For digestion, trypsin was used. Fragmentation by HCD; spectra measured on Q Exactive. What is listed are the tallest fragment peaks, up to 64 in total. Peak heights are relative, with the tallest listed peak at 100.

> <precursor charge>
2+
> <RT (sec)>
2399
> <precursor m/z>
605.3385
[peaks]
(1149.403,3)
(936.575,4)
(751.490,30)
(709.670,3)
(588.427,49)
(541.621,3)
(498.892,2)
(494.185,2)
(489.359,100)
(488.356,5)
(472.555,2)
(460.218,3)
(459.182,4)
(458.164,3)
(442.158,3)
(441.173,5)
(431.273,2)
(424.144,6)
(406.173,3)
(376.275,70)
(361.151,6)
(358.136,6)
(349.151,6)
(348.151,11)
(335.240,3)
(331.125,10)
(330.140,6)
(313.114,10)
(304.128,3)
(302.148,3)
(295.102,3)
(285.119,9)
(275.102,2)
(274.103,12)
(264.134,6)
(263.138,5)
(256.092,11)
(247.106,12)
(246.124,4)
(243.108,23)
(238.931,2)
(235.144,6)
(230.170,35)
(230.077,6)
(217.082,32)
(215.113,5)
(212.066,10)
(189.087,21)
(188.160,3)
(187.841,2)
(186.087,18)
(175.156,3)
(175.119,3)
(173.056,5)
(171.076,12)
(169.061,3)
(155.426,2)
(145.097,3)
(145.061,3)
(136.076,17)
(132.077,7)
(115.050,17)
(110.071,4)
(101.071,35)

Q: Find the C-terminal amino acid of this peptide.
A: That is lysine (K).

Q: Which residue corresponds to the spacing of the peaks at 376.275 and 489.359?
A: The peaks are 113.084 apart, matching leucine or isoleucine (L/I) with residue mass 113.084.

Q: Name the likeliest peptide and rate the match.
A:
* TDGGQYVLK[TMT6plex] | 99%

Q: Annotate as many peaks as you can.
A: 101.071 imm Q, 115.050 internal-GG, 136.076 imm Y, 145.061 internal-DG-28, 173.056 internal-DG, 186.087 internal-GQ, 189.087 a2, 217.082 b2, 230.077 internal-DGG, 230.170 whole tag, 235.144 internal-YV-28, 243.108 internal-GGQ, 256.092 b3-18, 263.138 internal-YV, 274.103 b3, 313.114 b4-18, 331.125 b4, 349.151 internal-GQY, 358.136 internal-DGGQ, 376.275 y1, 406.173 internal-GGQY, 441.173 b5-18, 442.158 b5-17, 459.182 b5, 489.359 y2, 588.427 y3, 751.490 y4, 936.575 y6

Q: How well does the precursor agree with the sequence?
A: Theory gives m/z 605.3375; the error is then +1.7 ppm.

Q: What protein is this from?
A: Titin (Q28733), residues 6706 to 6714.

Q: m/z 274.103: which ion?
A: mz=274.103; ion=b3; description=the first 3 residues (TDG), charge 1+

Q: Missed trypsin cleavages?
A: There are none.